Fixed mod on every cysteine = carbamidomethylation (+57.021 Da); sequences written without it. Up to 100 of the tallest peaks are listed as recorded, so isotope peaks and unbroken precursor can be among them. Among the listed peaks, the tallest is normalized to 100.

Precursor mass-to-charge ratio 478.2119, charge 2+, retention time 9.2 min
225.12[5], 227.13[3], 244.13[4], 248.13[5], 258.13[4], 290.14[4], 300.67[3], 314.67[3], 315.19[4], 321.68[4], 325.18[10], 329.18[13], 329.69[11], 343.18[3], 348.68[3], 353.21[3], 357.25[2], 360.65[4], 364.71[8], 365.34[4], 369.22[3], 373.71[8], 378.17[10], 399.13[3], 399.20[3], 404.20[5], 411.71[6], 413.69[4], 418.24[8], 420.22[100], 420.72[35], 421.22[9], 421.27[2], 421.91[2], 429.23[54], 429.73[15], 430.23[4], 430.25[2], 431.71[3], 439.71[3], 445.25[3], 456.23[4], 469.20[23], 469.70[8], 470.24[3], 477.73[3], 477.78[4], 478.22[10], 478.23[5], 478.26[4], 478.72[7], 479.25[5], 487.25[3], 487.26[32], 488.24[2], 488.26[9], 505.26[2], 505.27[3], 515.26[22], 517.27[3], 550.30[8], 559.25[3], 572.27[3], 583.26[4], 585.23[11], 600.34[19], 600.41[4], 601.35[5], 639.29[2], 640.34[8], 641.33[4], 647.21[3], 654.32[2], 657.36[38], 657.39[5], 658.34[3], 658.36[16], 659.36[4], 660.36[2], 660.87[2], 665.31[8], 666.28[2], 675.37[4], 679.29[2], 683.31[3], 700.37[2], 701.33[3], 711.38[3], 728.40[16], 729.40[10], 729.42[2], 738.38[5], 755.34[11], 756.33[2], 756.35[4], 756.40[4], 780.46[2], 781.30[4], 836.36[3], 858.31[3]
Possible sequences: {"EAGIS(ph)KDR": "99%"}
Formula: C35H63N12O17P
Calculated monoisotopic mass: 954.4172 Da
Precursor mass error: -8.3 ppm
Bond coverage: 6 of 7
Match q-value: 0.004
From protein: Transaldolase (TALDO1, P37837)
Taxon: Homo sapiens
Measured neutral mass: 954.409 Da
Residues whose order the peaks leave open: G3-I4
Matched peaks: y2 (290.14), y3 (418.24), y4 (585.23), y6 (755.34), y6++ (378.17), y7++ (413.69), b6 (666.28), b7 (781.30), y4-H3PO4 (487.26), y4-H3PO4++ (244.13), y5-H3PO4 (600.34), y5-H3PO4++ (300.67), y6-H3PO4 (657.36), y6-H3PO4++ (329.18), y7-H3PO4 (728.40), y7-H3PO4++ (364.71), p-H3PO4++ (429.23), p-H2O++ (469.20), y6-H3PO4++ isotope (329.69), p-H3PO4++ isotope (429.73), p-H3PO4++ 2nd isotope (430.23), p-H2O++ isotope (469.70), y6-H3PO4 isotope (658.36), y6-H3PO4 2nd isotope (659.36), y6-H3PO4 3rd isotope (660.36), y7-H3PO4 isotope (729.40), y6 isotope (756.35)

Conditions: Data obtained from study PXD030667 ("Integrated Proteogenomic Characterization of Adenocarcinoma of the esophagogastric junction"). Organism(s): Homo sapiens. Digestion enzyme: trypsin. The peptides were measured on autoflex.